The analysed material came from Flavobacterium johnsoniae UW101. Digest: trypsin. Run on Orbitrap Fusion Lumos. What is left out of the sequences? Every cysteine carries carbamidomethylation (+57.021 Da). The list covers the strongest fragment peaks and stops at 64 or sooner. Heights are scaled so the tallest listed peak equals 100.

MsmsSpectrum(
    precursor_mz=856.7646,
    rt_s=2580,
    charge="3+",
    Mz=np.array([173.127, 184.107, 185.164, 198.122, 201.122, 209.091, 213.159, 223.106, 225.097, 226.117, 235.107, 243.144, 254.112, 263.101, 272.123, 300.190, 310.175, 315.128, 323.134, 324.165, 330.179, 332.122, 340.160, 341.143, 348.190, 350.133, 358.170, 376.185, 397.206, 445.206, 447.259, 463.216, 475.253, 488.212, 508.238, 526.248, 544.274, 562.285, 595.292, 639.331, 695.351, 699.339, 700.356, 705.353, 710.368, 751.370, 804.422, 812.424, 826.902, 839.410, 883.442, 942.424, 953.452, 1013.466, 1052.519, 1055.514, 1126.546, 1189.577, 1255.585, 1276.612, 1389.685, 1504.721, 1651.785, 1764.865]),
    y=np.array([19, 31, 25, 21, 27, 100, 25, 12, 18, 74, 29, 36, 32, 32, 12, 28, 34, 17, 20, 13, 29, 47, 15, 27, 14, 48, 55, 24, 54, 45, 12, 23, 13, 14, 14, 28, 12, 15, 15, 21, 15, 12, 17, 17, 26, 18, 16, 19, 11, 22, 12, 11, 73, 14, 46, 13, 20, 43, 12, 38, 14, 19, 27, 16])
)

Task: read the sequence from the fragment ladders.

The precursor at m/z 856.7646, charge 3+, has a neutral mass of 2567.272 Da.

y series from the C-terminal end, starting value H2O + H+ (19.018):
y2 310.175: +291.157 = a gap (could be K + Y, in either order)
y3 397.206: +87.031 = S
y4 526.248: +129.042 = E
y5 639.331: +113.083 = L/I
y6 710.368: +71.037 = A
y7 839.410: +129.042 = E
y8 953.452: +114.042 = N
y9 1052.519: +99.067 = V
y10 1189.577: +137.058 = H
y11 1276.612: +87.035 = S
y12 1389.685: +113.073 = L/I
y13 1504.721: +115.036 = D
y14 1651.785: +147.064 = F
y15 1764.865: +113.080 = L/I
Gap between the last y ion and the whole peptide (MH+): 803.41 = an unresolved gap

b series, N-terminal residue first, counted from a proton (1.007):
b2 243.144: +242.137 = a gap (could be E + L/I, or K + N, in either order)
b3 358.170: +115.026 = D
b? 705.353: +347.183 = an unresolved gap
b? 804.422: +99.069 = V

Partial sequence: [gap 242.137]D[gap 347.183]VLFDLSHVNEALES[gap 291.157]. L = Leu or Ile.

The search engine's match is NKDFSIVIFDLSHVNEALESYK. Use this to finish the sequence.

242.137 = NK (calculated 242.138)
347.183 = FSI (calculated 347.185)
291.157 = YK (calculated 291.158)
Whole peptide: calculated 2567.291 Da, measured 2567.272.

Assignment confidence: 0.99
Assigned peaks: 173.127 -> int(SI-28) | 185.164 -> int(IV-28) | 201.122 -> int(SI) | 213.159 -> int(IV) | 225.097 -> int(SH) | 226.117 -> b2-17 | 235.107 -> int(FS) | 243.144 -> b2 | 263.101 -> int(DF) | 300.190 -> int(SIV) | 310.175 -> y2 | 315.128 -> int(NEA) | 324.165 -> int(SHV) | 330.179 -> a3 | 332.122 -> int(DFS-18) | 340.160 -> b3-18 | 341.143 -> b3-17 | 348.190 -> int(FSI) | 350.133 -> int(DFS) | 358.170 -> b3 | 376.185 -> int(IFD) | 397.206 -> y3 | 447.259 -> int(FSIV) | 463.216 -> int(DFSI) | 475.253 -> int(VIFD) | 488.212 -> b4-17 | 508.238 -> y4-18 | 526.248 -> y4 | 595.292 -> y10(2+) | 639.331 -> y5 | 695.351 -> y12(2+) | 705.353 -> b6 | 710.368 -> y6 | 804.422 -> b7 | 839.410 -> y7 | 953.452 -> y8 | 1052.519 -> y9 | 1189.577 -> y10 | 1276.612 -> y11 | 1389.685 -> y12 | 1504.721 -> y13 | 1651.785 -> y14 | 1764.865 -> y15